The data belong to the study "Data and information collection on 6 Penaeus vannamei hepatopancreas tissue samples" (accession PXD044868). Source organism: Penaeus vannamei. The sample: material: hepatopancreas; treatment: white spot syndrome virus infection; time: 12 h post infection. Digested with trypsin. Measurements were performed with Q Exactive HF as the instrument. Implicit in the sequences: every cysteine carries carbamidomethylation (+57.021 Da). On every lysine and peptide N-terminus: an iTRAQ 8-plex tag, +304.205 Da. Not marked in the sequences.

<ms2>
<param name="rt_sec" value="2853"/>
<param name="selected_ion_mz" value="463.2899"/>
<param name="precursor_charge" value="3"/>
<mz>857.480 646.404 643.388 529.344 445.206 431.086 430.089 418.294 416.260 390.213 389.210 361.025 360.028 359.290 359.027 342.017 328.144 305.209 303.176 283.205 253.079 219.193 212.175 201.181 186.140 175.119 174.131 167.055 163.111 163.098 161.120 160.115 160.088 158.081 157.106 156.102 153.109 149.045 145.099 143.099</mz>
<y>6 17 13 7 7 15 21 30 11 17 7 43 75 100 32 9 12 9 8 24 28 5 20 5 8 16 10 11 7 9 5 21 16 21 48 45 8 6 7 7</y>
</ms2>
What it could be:
1. IIDVNLIQR | strong, 90%
Mods: only the fixed ones
Precursor mass error: -1.6 ppm
Matched intensity: 21%
Bonds covered: 8 of 8
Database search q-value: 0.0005
Peak annotations: y1-H2O = 157.106, y1 = 175.119, y2 = 303.176, intact tag = 305.209, y3 = 416.260, b1 = 418.294, y4 = 529.344, y5 = 643.388, b3 = 646.404, y7 = 857.480